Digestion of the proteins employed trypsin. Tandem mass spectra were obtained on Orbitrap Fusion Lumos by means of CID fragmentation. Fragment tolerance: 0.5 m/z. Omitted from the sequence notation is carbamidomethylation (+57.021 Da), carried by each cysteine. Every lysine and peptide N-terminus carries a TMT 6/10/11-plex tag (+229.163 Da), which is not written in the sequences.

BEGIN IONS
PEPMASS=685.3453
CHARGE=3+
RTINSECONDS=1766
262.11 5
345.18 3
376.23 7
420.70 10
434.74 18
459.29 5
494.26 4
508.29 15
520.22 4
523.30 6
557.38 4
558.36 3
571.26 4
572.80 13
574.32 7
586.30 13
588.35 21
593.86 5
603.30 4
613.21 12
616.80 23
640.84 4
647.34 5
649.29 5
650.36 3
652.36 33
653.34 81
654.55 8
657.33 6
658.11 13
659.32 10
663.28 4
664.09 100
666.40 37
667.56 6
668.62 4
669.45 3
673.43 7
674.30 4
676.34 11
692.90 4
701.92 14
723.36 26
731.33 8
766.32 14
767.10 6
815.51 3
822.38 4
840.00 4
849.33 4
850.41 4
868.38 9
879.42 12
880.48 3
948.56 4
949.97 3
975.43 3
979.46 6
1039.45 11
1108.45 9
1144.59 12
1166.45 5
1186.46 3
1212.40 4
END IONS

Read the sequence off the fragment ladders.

The neutral mass of the precursor (m/z 685.3453, 3+) is 2053.014 Da.

y ions read from the C-terminal end; the starting point is water plus a proton (19.018):
y1 376.23: +357.21 = K(+229.16)
y2 523.30: +147.07 = perhaps F, or M(+15.99)
y3 652.36: +129.06 = E
y4 723.36: +71.00 = A
y5 822.38: +99.02 = V
y6 879.42: +57.04 = G
y7 1039.45: +160.03 = C(+57.02)
y8 1186.46: +147.01 = F
From the last y ion to the whole peptide (MH+): 867.56 = residues not identified by this step

b-ion ladder, read starting at the N-terminus, from a single proton (1.007):
b ion 731.33: +730.32 = residues not identified by this step
b ion 868.38: +137.05 = H

That gives <730.32>HFCGVAE<147.07>K; these steps do not settle the rest.

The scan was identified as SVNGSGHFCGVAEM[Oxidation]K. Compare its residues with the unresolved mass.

730.32: [TMT6plex]-SVNGSG, 730.381 by calculation
147.07: M[Oxidation], 147.035 by calculation
The peptide's calculated mass is 2053.013 Da.

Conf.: confident
Peak labels: y1 = 376.23, y2 = 523.30, y2^2 = 262.11, y3 = 652.36, y4 = 723.36, y5 = 822.38, y6 = 879.42, y7 = 1039.45, y7^2 = 520.22, y8 = 1186.46, y8^2 = 593.86, b6 = 731.33, b7 = 868.38, b7^2 = 434.74, b8^2 = 508.29, b9^2 = 588.35, b10^2 = 616.80, b11^2 = 666.40, b12^2 = 701.92, b13^2 = 766.32, b14^2 = 840.00, y9-18^2 = 653.34, b7-18 = 850.41, y6+i = 880.48